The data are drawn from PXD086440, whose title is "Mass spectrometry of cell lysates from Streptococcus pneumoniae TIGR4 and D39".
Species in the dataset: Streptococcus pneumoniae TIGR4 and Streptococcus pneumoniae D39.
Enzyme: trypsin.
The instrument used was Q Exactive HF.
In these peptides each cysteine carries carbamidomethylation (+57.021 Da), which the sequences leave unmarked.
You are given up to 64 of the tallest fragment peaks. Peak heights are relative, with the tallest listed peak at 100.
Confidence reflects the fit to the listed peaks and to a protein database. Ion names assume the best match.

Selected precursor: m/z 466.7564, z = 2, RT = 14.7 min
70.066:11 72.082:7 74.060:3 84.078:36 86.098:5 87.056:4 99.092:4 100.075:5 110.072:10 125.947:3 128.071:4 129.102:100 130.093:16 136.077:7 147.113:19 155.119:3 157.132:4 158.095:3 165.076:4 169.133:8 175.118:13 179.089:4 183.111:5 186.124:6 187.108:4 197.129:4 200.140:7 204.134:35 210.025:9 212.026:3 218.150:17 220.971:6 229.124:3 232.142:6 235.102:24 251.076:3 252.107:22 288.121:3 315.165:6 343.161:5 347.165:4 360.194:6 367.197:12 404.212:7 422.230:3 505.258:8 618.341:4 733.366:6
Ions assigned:
147.113: y1
218.150: y2
404.212: y4
505.258: y5
618.341: y6
733.366: y7
367.197: y7^2
200.140: b2
315.165: b3
129.102: y1-18
422.230: y8-18^2
183.111: b2-17
74.060: imm(T)
86.098: imm(L/I)
Best candidate: AKDITGEAK
Estimated confidence: near certain, 99%
Next best: none
PTMs: none
Precursor mass error: +0.8 ppm
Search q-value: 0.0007
From protein: Signal peptidase I (lepB, O07344)
Protein's organism: Streptococcus pneumoniae
Observed mass: 931.498 Da
Stretches of unproven order: A1-K2, G6-E7